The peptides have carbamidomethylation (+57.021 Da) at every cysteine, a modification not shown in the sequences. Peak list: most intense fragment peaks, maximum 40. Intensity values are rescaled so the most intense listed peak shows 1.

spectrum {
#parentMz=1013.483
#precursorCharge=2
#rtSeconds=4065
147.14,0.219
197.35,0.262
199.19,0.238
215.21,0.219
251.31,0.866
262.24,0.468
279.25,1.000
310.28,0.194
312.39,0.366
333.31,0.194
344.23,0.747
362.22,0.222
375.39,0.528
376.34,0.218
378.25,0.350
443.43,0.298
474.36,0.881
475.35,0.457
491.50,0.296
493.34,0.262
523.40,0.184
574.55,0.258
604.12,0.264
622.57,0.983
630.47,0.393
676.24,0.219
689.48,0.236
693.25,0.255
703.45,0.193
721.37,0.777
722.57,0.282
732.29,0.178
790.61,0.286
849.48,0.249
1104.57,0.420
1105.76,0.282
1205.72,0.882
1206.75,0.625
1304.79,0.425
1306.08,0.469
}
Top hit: MFVDEVVTGQECGVVLDK selected as M+1 [0.85]
Mods: only the fixed ones
Elemental formula: C87H141N21O30S2
Theoretical neutral mass: 2023.9595 Da
Cleavages seen: 13 of 17
From protein: Alanine--tRNA ligase, cytoplasmic (Aars1, Q8BGQ7)
Residues: 514-531
Stretches of unproven order: M1-F2, G9-E11, G13-V14
What each peak is: 279.25 -> b2+; 622.57 -> b5+; 1205.72 -> y11+; 474.36 -> y4+; 251.31 -> a2+; 721.37 -> b6+; 1206.75 -> y11+ isotope; 375.39 -> y3+; 262.24 -> y2+; 1304.79 -> y12+; 1104.57 -> y10+; 630.47 -> y6+; 378.25 -> b3+; 790.61 -> y7+; 1105.76 -> y10+ isotope; 722.57 -> b6+ isotope; 493.34 -> b4+; 147.14 -> y1+; 703.45 -> b6-H2O+

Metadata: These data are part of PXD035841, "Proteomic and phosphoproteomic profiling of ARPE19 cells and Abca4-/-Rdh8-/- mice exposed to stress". The study covers Homo sapiens and Mus musculus. Recorded for this sample: genotype: Abca4-/-Rdh8-/- double knockout; material: retina. The digestion used trypsin. The instrument was Orbitrap Fusion Lumos, and the fragmentation method was HCD. Expect fragment mass errors of up to 0.5 m/z.